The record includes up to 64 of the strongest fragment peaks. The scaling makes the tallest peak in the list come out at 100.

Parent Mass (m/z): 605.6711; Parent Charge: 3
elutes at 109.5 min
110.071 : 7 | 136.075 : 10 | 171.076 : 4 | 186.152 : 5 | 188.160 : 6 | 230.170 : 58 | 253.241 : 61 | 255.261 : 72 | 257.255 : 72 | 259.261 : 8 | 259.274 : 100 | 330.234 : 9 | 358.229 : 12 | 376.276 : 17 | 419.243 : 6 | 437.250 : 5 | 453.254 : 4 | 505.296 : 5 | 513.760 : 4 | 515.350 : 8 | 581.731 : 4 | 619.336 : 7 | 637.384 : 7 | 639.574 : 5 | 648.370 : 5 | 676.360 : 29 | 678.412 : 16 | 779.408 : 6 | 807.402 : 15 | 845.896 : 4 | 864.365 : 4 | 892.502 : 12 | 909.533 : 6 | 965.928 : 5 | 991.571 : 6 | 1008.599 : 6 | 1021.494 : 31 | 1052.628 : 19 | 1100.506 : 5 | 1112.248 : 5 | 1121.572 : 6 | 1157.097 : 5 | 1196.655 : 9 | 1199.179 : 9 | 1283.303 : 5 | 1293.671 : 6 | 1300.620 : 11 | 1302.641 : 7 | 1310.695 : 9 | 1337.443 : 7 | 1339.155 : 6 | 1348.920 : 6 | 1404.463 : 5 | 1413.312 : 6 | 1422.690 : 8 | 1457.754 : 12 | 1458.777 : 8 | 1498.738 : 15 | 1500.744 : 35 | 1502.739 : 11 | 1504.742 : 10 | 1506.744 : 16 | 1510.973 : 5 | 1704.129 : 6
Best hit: [+229.1629]-QFNGMVDVYRK[+229.1629]
Est. probability: 99%
Molecular formula: C76[13C]8H133N19[15N]2O21S
Monoisotopic mass: 1813.9915 Da
Mass error: +0.0 ppm
Share of listed intensity explained: 33%
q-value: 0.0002
Protein match: ADP/ATP translocase (MGAL_10B012675, A0A8B6GV47)
Species: Mytilus galloprovincialis
Precursor neutral mass: 1813.991 Da
Stretches of unproven order: V8-R10
Assigned peaks: whole tag = 230.17; b7 = 1021.49; b4 = 676.36; y1 = 376.28; y3-NH3 = 678.41; b5 = 807.40; y5-NH3 = 892.50; y10 = 1457.75; b1 = 358.23; Imm-Y = 136.08; a1 = 330.23; y9 = 1310.70; y8 = 1196.66; y2-NH3 = 515.35; b10-NH3 = 1422.69; b3 = 619.34; y6-NH3 = 991.57; y9-NH3 = 1293.67; y6 = 1008.60; y5 = 909.53; a5 = 779.41; b2 = 505.30

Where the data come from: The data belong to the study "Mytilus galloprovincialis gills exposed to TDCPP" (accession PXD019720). The specimen is from Mytilus galloprovincialis. The sample: run type: fraction series; material: gills; mixed conditions: control, solvent control (acetone) and TDCPP 10 µg/L at 7 and 28 days; extract: high pH reversed-phase peptide fraction; fraction: fraction 7. Proteolytic enzyme: trypsin. The peptides were measured on LTQ Orbitrap Elite.